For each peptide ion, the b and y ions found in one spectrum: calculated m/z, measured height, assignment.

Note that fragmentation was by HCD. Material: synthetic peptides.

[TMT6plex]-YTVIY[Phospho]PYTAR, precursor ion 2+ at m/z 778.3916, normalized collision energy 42
(175.119,100) [y1] (246.156,32) [y2]
(347.204,23) [y3] (393.234,49) [b1]
(494.281,61) [b2] (510.267,3) [y4]
(593.350,81) [b3] (607.320,38) [y5]
(706.434,72) [b4] (850.349,6) [y6]
(949.463,25) [b5] (963.434,7) [y7]
(1062.502,4) [y8] (1163.550,6) [y9]
(1381.664,3) [b9]

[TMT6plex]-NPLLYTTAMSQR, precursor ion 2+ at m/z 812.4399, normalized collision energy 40
(175.119,40) [y1] (303.178,4) [y2]
(344.213,100) [b1] (390.210,4) [y3]
(441.266,19) [b2] (521.250,4) [y4]
(554.350,33) [b3] (592.287,5) [y5]
(667.434,33) [b4] (693.335,9) [y6]
(794.383,16) [y7] (830.497,16) [b5]
(931.545,5) [b6] (957.446,24) [y8]
(1070.530,20) [y9] (1183.614,8) [y10]
(1280.667,60) [y11] (1449.761,5) [b11]

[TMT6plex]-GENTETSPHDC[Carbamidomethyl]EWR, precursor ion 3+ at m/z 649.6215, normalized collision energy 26
(175.119,5) [y1] (361.198,14) [y2]
(451.682,6) [y6++] (500.209,29) [y7++]
(530.277,2) [b3] (543.725,4) [y8++]
(591.783,4) [b9++] (594.249,9) [y9++]
(631.325,5) [b4] (650.271,100) [y4]
(729.312,2) [b11++] (760.367,11) [b5]
(765.298,6) [y5] (793.833,18) [b12++]
(861.415,5) [b6] (886.873,2) [b13++]
(902.357,6) [y6] (948.447,13) [b7]
(999.410,11) [y7] (1086.442,4) [y8]
(1187.490,2) [y9]

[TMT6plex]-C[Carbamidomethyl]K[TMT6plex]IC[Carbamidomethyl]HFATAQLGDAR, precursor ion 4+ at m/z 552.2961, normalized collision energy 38
(175.119,15) [y1] (246.156,91) [y2]
(361.183,2) [y3] (374.233,9) [b2++]
(386.549,27) [b5+++] (390.201,1) [b1]
(418.204,22) [y4] (430.775,20) [b3++]
(435.572,16) [b6+++] (459.251,15) [b7+++]
(492.933,5) [b8+++] (510.790,80) [b4++]
(516.612,3) [b9+++] (531.289,25) [y5]
(559.299,1) [b10+++] (579.320,100) [b5++]
(652.854,13) [b6++] (654.343,1) [b13+++]
(659.347,14) [y6] (688.373,11) [b7++]
(730.384,18) [y7] (738.896,5) [b8++]
(774.415,4) [b9++] (831.432,15) [y8]
(838.444,2) [b10++] (902.469,10) [y9]
(1020.573,2) [b4] (1049.537,2) [y10]

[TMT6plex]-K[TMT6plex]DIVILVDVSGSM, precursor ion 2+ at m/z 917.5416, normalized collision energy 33
(150.058,2) [y1] (237.090,4) [y2]
(294.112,1) [y3] (381.144,2) [y4]
(570.891,47) [b6++] (587.428,1) [b1]
(620.426,22) [b7++] (677.939,100) [b8++]
(702.455,5) [b2] (727.473,15) [b9++]
(770.989,8) [b10++] (799.500,4) [b11++]
(815.539,3) [b3] (843.016,5) [b12++]
(914.608,7) [b4] (1027.692,7) [b5]
(1140.776,5) [b6] (1239.844,4) [b7]
(1354.871,6) [b8]

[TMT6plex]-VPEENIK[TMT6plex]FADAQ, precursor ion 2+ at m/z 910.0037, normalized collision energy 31
(329.239,84) [b1] (555.334,5) [b3]
(634.884,17) [b7++] (684.377,4) [b4]
(708.419,14) [b8++] (743.937,14) [b9++]
(745.888,10) [y11++] (798.419,6) [b5]
(801.451,95) [b10++] (836.969,18) [b11++]
(908.504,15) [y6] (911.504,6) [b6]
(1021.588,4) [y7] (1135.631,8) [y8]
(1264.673,7) [y9] (1268.761,2) [b7]
(1393.716,3) [y10] (1490.769,100) [y11]

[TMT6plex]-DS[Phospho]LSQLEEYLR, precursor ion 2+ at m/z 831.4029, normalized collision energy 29
(175.119,60) [y1] (345.197,100) [b1]
(451.266,35) [y3] (512.195,38) [b2]
(580.309,28) [y4] (625.280,11) [b3]
(840.370,16) [b5] (950.494,21) [y7]
(1037.526,34) [y8] (1082.497,19) [b7]
(1150.610,80) [y9] (1211.539,21) [b8]
(1317.609,25) [y10] (1374.603,13) [b9]

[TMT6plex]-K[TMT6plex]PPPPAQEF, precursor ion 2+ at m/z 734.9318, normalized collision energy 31
(166.086,7) [y1] (295.129,1) [y2]
(423.187,2) [y3] (439.797,7) [b4++]
(488.323,1) [b5++] (523.842,24) [b6++]
(587.428,100) [b1] (587.871,49) [b7++]
(591.277,5) [y5] (652.392,42) [b8++]
(684.481,11) [b2] (688.330,26) [y6]
(781.534,1) [b3] (785.383,15) [y7]
(882.436,55) [y8] (1046.676,9) [b6]
(1174.735,3) [b7]

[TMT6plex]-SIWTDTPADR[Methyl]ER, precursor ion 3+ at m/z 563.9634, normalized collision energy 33
(175.119,9) [y1] (237.643,21) [y3++]
(317.202,4) [b1] (379.201,8) [y6++]
(429.725,100) [y7++] (430.286,8) [b2]
(474.278,2) [y3] (616.366,6) [b3]
(630.802,1) [y10++] (717.413,2) [b4]
(757.395,2) [y6] (758.386,6) [b11++]
(832.440,30) [b5] (933.488,2) [b6]
(1216.605,2) [b9]